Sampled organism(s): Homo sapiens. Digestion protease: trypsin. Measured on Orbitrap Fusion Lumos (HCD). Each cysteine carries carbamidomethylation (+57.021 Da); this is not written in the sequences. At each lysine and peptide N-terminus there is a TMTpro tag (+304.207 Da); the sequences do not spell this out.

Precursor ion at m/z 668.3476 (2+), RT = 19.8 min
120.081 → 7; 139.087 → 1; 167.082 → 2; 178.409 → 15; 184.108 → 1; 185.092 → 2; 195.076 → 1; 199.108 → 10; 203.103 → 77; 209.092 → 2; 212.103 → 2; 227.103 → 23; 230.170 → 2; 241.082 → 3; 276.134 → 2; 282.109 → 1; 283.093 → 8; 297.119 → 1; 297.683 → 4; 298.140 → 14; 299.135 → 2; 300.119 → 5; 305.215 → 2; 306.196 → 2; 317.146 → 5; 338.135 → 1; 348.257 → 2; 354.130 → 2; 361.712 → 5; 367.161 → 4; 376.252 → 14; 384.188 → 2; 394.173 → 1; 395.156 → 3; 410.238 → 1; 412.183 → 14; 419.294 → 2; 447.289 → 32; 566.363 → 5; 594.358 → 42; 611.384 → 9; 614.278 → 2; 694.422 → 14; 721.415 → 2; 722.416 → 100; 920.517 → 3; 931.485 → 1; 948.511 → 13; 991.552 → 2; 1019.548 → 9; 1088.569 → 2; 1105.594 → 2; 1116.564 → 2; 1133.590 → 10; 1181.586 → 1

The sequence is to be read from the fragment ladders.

Precursor (2+) at m/z 668.3476: neutral mass 1334.681 Da.

y series, C-terminal residue first, counted from water plus a proton (19.018):
y2 203.103: +184.085 = a gap (could be P + S, in either order)
y3 317.146: +114.043 = N
y(n) 614.278: +297.132 = unidentified residues
Interval from the last y ion to the full peptide (MH+): 721.41 = unidentified residues

With a proton (1.007) as the starting point, the b ladder from the N-terminus reads:
b1 376.252: +375.245 = A with the terminal +304.21
b2 447.289: +71.037 = A
b3 594.358: +147.069 = F
b4 722.416: +128.058 = Q
b6 948.511: +226.095 = a gap (could be E + P, in either order)
b7 1019.548: +71.037 = A
b8 1133.590: +114.042 = N
End of the b ladder to MH+ - H2O: 184.09 = a gap (could be P + S, in either order)

Reading, N- to C-terminus: AAFQ[226.095 Da]AN[184.085 Da] (unresolved stretches are given as masses).

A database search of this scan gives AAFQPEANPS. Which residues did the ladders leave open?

- PE: calculated 226.095, observed 226.095
- PS: calculated 184.085, observed 184.085
Calculated mass 1334.679 Da; observed 1334.681 Da.

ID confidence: 0.99
Peaks accounted for:
b4: 722.416
y2: 203.103
b3: 594.358
b2: 447.289
internal PE: 227.103
internal PEAN: 412.183
a4: 694.422
b1: 376.252
internal PEA: 298.140
b6: 948.511
b8: 1133.590
internal PE-CO: 199.108
b7: 1019.548
imm(F): 120.081
a3: 566.363
y3-NH3: 300.119
y3: 317.146
a6: 920.517
a8: 1105.594
y3-H2O: 299.135
y2-H2O: 185.092
b8-NH3: 1116.564
internal NP: 212.103
a7: 991.552
internal FQ: 276.134
internal PE-H2O: 209.092
a2: 419.294
a1: 348.257
y6: 614.278
whole tag: 305.215
b6-NH3: 931.485
internal NP-CO: 184.108